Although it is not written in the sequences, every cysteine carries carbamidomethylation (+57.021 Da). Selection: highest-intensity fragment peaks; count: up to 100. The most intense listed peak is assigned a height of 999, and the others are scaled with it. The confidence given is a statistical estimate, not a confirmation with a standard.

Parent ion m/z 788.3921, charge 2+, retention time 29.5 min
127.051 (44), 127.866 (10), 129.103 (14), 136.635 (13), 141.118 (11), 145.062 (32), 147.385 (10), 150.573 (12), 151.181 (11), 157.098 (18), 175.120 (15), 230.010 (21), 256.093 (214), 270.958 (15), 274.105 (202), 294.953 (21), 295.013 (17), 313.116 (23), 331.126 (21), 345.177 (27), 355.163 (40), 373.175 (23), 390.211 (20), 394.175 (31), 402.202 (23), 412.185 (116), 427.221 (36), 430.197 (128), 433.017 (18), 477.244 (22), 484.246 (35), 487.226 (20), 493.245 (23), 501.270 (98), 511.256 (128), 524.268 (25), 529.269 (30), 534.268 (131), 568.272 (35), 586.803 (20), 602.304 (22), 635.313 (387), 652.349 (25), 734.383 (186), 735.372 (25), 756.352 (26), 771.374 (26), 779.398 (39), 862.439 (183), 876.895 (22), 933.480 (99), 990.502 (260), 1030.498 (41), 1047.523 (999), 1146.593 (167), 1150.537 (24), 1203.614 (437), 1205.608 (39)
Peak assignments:
b2-H2O: 127.051
int(VG-CO): 129.103
b2: 145.062
int(VG): 157.098
y1: 175.120
b3-H2O: 256.093
b3: 274.105
a4: 345.177
b4-H2O: 355.163
b4: 373.175
y3: 390.211
a5: 402.202
b5-H2O: 412.185
b5: 430.197
y4: 477.244
a6: 501.270
b6-H2O: 511.256
y11++: 524.268
b6: 529.269
y5: 534.268
b7-H2O: 568.272
y13++: 602.304
y6: 635.313
y7: 734.383
precursor-H2O++: 779.398
y8: 862.439
y9: 933.480
y10: 990.502
y11-NH3: 1030.498
y11: 1047.523
y12: 1146.593
y13: 1203.614
Proposed peptides:
1. GSEVGVGGAQVTGSNTR: 99%
Precursor mass error: +3.0 ppm
Protein: Cullin-3 (CUL3, Q13618)
Location: 572-588
Neutral mass: 1574.770 Da
Order not shown by the fragments: G1-S2, N15-T16

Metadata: The sample under study is from Homo sapiens. Fragmentation = HCD.